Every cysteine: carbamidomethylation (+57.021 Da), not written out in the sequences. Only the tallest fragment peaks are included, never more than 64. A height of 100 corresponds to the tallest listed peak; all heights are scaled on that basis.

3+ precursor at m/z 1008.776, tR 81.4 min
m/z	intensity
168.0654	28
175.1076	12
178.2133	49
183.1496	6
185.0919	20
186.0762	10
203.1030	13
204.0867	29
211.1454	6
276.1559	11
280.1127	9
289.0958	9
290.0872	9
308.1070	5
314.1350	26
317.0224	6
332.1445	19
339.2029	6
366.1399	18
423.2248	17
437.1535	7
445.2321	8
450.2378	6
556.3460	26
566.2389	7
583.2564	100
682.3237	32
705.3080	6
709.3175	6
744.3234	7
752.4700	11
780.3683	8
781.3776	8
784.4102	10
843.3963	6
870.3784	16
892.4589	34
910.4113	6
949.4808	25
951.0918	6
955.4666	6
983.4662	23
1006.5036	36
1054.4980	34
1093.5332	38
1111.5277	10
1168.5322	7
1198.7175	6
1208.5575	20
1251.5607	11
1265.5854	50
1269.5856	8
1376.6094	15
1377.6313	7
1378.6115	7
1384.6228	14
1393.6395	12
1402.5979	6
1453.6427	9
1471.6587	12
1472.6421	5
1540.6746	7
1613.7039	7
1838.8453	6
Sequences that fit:
1) TTELCAGHLAGGTDSCQGDSGGPLVCFEK	99%
Modified residues: only the fixed ones
Formula: C123H194N36O47S3
Theoretical neutral mass: 3023.3059 Da
Explained intensity: 67%
Bond coverage: 22 of 28
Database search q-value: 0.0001
Precursor neutral mass: 3023.306 Da
Annotation: a2 = 175.1076, int PL-CO = 183.1496, b2-H2O = 185.0919, b2 = 203.1030, int PL = 211.1454, y2 = 276.1559, int CF-CO = 280.1127, int CQ = 289.0958, int CF = 308.1070, b3-H2O = 314.1350, b3 = 332.1445, y3 = 423.2248, b4 = 445.2321, y4 = 583.2564, y5 = 682.3237, b8 = 870.3784, y7 = 892.4589, y8 = 949.4808, a9 = 955.4666, b9 = 983.4662, y9 = 1006.5036, b10 = 1054.4980, y10 = 1093.5332, b11 = 1111.5277, b12 = 1168.5322, y11 = 1208.5575, y12 = 1265.5854, b13 = 1269.5856, y13-NH3 = 1376.6094, b14 = 1384.6228, y13 = 1393.6395, y27-H2O++ = 1402.5979, b15-H2O = 1453.6427, b15 = 1471.6587

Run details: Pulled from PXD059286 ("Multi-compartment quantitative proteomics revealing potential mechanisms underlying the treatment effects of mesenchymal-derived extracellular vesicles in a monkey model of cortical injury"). This sample is of Macaca mulatta origin. Sample conditions: material: depleted plasma; health: cortical injury of primary motor cortex; time: 14 days after injury (before second infusion). The protein sample was treated with trypsin for digestion. Spectra were recorded on Orbitrap Fusion Lumos using HCD fragmentation.